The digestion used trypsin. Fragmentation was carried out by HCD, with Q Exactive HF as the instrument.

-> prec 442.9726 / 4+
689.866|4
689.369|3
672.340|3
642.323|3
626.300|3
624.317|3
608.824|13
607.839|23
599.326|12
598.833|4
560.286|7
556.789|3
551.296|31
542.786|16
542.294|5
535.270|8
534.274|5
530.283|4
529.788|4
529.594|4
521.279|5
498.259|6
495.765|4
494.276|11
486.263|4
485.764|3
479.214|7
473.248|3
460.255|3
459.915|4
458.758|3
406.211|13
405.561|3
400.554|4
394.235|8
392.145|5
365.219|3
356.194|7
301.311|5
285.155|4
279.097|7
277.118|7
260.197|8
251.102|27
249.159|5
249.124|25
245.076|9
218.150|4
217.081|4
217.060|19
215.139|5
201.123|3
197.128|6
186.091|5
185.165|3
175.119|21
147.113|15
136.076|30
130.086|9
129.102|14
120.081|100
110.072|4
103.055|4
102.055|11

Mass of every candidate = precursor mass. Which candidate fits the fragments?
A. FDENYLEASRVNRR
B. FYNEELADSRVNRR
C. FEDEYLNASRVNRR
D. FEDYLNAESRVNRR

The peptide is FEDYLNAESRVNRR (D).

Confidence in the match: 0.99
Peak assignments: 102.055 -> imm. E, 120.081 -> imm. F, 136.076 -> imm. Y, 175.119 -> y1, 217.081 -> internal ES, 245.076 -> internal ED, 249.124 -> a2, 251.102 -> internal DY-28, 277.118 -> b2, 279.097 -> internal DY, 392.145 -> b3, 394.235 -> y6^2, 405.561 -> y10^3, 458.758 -> y7^2, 459.915 -> y11^3, 485.764 -> y8-17^2, 486.263 -> y8-17^2 M+1, 494.276 -> y8^2, 498.259 -> y12^3, 542.294 -> y9-18^2, 542.786 -> y9-17^2, 551.296 -> y9^2, 598.833 -> y10-18^2, 599.326 -> y10-17^2, 607.839 -> y10^2, 689.369 -> y11^2, 689.866 -> y11^2 M+1